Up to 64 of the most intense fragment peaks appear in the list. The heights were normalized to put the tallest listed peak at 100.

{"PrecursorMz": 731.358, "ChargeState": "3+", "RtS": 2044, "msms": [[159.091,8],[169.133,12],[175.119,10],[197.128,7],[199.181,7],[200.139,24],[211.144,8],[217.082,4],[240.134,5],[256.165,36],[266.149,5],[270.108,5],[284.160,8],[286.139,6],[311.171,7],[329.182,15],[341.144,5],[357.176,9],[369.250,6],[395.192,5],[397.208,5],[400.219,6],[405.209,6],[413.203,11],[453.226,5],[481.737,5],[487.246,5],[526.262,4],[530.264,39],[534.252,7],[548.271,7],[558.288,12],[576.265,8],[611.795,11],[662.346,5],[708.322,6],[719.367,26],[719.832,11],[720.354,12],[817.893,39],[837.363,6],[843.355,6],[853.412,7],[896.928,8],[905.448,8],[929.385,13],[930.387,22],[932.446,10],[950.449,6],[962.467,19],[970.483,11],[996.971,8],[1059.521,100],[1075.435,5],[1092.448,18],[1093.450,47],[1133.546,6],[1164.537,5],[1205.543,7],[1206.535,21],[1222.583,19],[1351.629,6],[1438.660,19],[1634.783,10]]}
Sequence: AKEASAPVSEYPGWGKETER (confident, 99%)
Molecular formula: C96H146N26O33
Explained intensity: 65%
Bond coverage: 16 of 19
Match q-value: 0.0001
Organism: Moorella thermoacetica
Observed mass: 2191.052 Da
Residues whose order the peaks leave open: A1-K2, P7-V8, T18-E19
Fragment assignments:
1059.52 → y9
817.89 → y14++
530.26 → y9++
719.37 → y6
200.14 → b2
962.47 → y8
1222.58 → y10
1438.66 → y12
329.18 → b3
558.29 → b6
169.13 → PV-CO internal
611.80 → y10++
719.83 → y12++
413.20 → PVSE internal
970.48 → b10
175.12 → y1
932.45 → y17++
1634.78 → y14
159.09 → imm W
996.97 → y18++
284.16 → PVS internal
905.45 → y7
896.93 → y16++
576.27 → PVSEY internal
197.13 → PV internal
534.25 → y4
311.17 → b3-H2O
853.41 → y15++
1133.55 → b11
400.22 → b4
1351.63 → y11
405.21 → y3
481.74 → y8++
453.23 → y7++
487.25 → b5
662.35 → y5
266.15 → PVS-H2O internal
217.08 → SE internal
Probably mixed in: AAIIYSNSDEYSK [z=2] - b3 256.17, b4 369.25, y3 397.21, y8 929.39, y9 1092.45

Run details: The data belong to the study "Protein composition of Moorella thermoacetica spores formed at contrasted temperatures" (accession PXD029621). Sampled organism(s): Moorella thermoacetica ATCC 39073. Proteolytic enzyme: trypsin. Acquisition details: instrument Exactive Plus, fragmentation HCD.